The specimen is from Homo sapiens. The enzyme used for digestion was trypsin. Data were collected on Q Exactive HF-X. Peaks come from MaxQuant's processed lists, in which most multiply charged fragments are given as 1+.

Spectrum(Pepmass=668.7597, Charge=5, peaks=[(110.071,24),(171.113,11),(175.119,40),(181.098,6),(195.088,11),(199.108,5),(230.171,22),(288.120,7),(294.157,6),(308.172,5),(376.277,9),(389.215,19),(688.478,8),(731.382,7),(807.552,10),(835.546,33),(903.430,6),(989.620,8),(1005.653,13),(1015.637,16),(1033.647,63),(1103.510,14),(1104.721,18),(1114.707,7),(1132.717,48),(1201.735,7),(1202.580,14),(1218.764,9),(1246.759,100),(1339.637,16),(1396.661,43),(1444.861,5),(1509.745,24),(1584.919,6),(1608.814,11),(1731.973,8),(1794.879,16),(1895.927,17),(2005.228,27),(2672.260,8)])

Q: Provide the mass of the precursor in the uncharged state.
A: 3338.762 Da, which is the difference m/z − 1.00728 multiplied by 5.

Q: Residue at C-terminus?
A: R, arginine.

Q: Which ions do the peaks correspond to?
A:
110.071	imm H
171.113	int. IG
175.119	y1
181.098	int. PT-H2O
195.088	int. GH
199.108	int. PT
230.171	intact tag
288.120	int. TGE
294.157	int. GHV
308.172	int. IGH
389.215	y3
688.478	b2
731.382	y6
807.552	a3
835.546	b3
903.430	y8
1005.653	a5
1015.637	b5-H2O
1033.647	b5
1103.510	y10
1104.721	a6
1114.707	b6-H2O
1132.717	b6
1202.580	y11
1218.764	a7
1246.759	b7
1339.637	y12
1396.661	y13
1444.861	b9
1509.745	y14
1584.919	b11-H2O
1608.814	y15
1731.973	b12
1794.879	y17
1895.927	y18

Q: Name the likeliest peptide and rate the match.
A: (+229.16)-K(+229.16)TFPTVNPTTGEVIGHVAEGDRADVDR (high, 99%)